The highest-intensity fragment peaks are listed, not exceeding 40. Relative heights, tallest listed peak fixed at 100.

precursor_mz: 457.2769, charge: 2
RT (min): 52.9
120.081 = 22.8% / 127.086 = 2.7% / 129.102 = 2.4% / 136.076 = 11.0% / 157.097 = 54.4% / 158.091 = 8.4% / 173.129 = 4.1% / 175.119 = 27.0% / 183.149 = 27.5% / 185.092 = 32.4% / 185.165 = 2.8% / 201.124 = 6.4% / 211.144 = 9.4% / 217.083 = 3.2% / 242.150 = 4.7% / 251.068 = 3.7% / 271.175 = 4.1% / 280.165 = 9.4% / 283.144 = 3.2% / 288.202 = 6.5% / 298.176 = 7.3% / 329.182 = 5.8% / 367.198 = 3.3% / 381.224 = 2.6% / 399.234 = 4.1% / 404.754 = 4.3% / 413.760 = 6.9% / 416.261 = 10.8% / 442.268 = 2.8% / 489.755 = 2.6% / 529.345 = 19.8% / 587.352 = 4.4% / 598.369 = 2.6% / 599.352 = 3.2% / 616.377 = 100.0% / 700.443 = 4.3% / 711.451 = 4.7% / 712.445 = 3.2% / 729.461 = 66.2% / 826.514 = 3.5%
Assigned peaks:
y1	175.119
y2	288.202
y3	416.261
y4	529.345
y5	616.377
y6	729.461
y7	826.514
y7^2+	413.760
b2	185.092
b3	298.176
y1-NH3	158.091
y2-NH3	271.175
y3-NH3	399.234
y5-H2O	598.369
y5-NH3	599.352
y6-H2O	711.451
y7-H2O^2+	404.754
b3-H2O	280.165
b4-H2O	367.198
a2	157.097
internal-LS-CO	173.129
internal-PL-CO	183.149
internal-LS	201.124
internal-PL	211.144
internal-LQ	242.150
internal-SLQ	329.182
internal-LSLQ	442.268
First choice: SPLSLQIR, firm
Molecular formula: C40H72N12O12
Theoretical neutral mass: 912.5393 Da
Precursor mass error: -0.0 ppm
Share of listed intensity explained: 86%
Cleavages seen: 7 of 7
Taxon: Salpingoeca rosetta
Measured neutral mass: 912.539 Da

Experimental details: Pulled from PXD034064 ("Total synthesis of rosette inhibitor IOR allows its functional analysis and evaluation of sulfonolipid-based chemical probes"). The proteins were cleaved with trypsin.